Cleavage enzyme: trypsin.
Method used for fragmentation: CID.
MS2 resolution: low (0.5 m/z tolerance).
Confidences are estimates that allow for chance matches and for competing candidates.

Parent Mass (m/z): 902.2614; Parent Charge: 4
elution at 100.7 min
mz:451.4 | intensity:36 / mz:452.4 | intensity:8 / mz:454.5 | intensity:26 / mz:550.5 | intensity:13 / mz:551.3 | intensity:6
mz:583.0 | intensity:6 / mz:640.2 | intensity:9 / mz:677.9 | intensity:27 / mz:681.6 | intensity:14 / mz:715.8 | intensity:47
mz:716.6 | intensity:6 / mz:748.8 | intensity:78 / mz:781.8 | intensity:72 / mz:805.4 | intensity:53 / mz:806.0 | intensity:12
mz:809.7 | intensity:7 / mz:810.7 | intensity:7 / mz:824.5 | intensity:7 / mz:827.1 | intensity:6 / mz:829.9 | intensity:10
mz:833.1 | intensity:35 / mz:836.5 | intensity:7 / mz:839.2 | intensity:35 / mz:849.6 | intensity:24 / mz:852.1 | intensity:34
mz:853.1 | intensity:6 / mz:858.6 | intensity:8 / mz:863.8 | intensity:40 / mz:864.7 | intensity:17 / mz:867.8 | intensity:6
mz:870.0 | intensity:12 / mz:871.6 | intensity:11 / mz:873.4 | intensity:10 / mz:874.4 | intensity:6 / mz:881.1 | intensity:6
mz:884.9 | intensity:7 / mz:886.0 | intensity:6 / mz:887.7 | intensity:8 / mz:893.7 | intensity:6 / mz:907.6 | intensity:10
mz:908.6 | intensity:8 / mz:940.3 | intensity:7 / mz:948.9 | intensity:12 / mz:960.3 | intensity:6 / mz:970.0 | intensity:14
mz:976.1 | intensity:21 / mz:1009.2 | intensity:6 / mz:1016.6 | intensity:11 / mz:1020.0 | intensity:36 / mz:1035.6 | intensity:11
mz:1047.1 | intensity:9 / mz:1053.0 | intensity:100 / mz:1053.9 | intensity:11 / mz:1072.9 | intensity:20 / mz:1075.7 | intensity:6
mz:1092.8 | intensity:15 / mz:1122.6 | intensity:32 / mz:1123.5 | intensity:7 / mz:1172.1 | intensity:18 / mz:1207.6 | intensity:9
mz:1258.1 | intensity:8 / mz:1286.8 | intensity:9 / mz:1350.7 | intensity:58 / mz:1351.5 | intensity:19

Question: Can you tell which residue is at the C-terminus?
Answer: Lysine, written K.

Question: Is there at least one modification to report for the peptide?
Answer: Yes, modified as follows: a TMTpro tag on the N-terminus, a TMTpro tag on K10 and a TMTpro tag on K25.

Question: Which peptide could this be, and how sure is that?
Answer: [TMTpro]-TAHLDEEVNK[TMTpro]GDILVVATGQPEMVK[TMTpro]
Match confidence: high, 99%
Could also be: none found

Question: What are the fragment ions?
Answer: 451.4 is y1; 452.4 is y1 iso1; 454.5 is y5^2; 550.5 is y2; 551.3 is y2 iso1; 640.2 is b12^3; 677.9 is b13^3; 681.6 is y3; 715.8 is b14^3; 748.8 is b15^3; 781.8 is b16^3; 805.4 is b17^3; 824.5 is b5-H2O; 839.2 is b18^3; 907.6 is y5; 976.1 is b22^3; 1020.0 is b23^3; 1035.6 is y6; 1053.0 is b24^3; 1072.9 is b14^2; 1075.7 is y7-NH3; 1092.8 is y7; 1122.6 is b15^2; 1172.1 is b16^2; 1207.6 is b17^2; 1258.1 is b18^2; 1350.7 is b20^2

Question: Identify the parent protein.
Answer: C-1-tetrahydrofolate synthase, cytoplasmic (MTHFD1, P11586), residues 199 to 223.